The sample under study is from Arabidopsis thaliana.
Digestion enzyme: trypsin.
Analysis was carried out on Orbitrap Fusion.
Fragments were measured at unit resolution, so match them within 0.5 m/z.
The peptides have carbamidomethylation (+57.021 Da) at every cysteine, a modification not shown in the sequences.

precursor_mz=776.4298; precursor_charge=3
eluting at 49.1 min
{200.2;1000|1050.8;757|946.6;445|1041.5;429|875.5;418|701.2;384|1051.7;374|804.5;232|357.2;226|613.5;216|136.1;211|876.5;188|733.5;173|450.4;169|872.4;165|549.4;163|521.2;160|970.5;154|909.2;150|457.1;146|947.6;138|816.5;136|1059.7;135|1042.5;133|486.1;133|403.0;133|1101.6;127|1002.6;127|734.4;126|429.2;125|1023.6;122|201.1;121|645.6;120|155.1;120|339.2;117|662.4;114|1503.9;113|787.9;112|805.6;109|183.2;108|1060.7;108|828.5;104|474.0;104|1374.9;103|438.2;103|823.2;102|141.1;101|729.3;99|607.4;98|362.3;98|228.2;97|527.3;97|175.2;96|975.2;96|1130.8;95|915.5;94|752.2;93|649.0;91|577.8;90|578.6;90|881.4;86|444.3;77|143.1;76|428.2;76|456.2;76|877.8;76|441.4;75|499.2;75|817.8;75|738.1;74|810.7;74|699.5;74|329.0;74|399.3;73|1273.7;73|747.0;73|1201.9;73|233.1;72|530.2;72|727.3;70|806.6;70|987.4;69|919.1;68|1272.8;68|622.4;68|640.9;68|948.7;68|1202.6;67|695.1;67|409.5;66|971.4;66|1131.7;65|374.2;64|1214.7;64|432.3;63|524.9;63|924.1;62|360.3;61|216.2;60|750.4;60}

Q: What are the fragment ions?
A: 200.2 [a2], 228.2 [b2], 403.0 [y7++], 432.3 [y3-H2O], 450.4 [y3], 474.0 [y9++], 549.4 [y4], 662.4 [y5], 733.5 [y6], 752.2 [y15++], 787.9 [y16++], 804.5 [y7], 805.6 [y7 13C], 823.2 [y17++], 872.4 [y18++], 875.5 [y8], 876.5 [y8 13C], 946.6 [y9], 947.6 [y9 13C], 1041.5 [y10-H2O or y22-H2O++], 1050.8 [y22++], 1059.7 [y10], 1060.7 [y10 13C], 1130.8 [y11], 1131.7 [y11 13C], 1201.9 [y12], 1272.8 [y13]

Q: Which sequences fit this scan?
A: NIPGSDVAAETAAALAAAAIVFRK, probability 99%

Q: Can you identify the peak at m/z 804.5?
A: m/z 804.5 corresponds to y7, i.e. the last 7 residues (AAIVFRK), charge 1+.

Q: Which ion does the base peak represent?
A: The peak at m/z 200.2 belongs to a2, i.e. the first 2 residues (NI), charge 1+, minus CO.

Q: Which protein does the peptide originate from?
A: Endoglucanase 17 (At4g02290, O81416), residues 191 to 214; it is shared, with other genes numbering 1.